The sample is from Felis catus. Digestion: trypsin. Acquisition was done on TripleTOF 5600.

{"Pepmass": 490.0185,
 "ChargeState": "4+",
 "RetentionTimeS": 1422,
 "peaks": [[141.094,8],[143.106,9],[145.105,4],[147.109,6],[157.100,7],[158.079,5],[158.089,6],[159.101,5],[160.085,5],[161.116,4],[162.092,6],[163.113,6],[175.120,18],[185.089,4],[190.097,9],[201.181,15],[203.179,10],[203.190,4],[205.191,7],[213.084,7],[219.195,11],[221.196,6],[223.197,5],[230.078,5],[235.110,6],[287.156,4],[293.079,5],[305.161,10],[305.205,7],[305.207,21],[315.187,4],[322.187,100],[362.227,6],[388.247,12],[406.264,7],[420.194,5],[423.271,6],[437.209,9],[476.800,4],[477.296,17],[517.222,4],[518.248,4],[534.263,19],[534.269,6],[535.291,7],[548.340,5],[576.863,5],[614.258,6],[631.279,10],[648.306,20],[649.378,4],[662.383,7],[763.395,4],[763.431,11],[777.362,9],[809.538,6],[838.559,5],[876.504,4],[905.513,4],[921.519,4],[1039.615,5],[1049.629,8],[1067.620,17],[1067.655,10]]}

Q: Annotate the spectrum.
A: 175.120 is y1 | 322.187 is y2 | 437.209 is y3 | 534.269 is y4 | 648.306 is y5 | 777.362 is y6 | 406.264 is b1 | 838.559 is b2 | 477.296 is b3 2+ | 1067.620 is b4 | 305.161 is y2-NH3 | 420.194 is y3-NH3 | 631.279 is y5-NH3 | 1049.629 is b4-H2O | 213.084 is internal-PD | 230.078 is internal-DN

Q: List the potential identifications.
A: [+304.2054]-TK[+304.2054]DNLENPDFR (prob. 99%)

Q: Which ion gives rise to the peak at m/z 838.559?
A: Ion b2 is the peak at m/z 838.559: the first 2 residues (TK), charge 1+.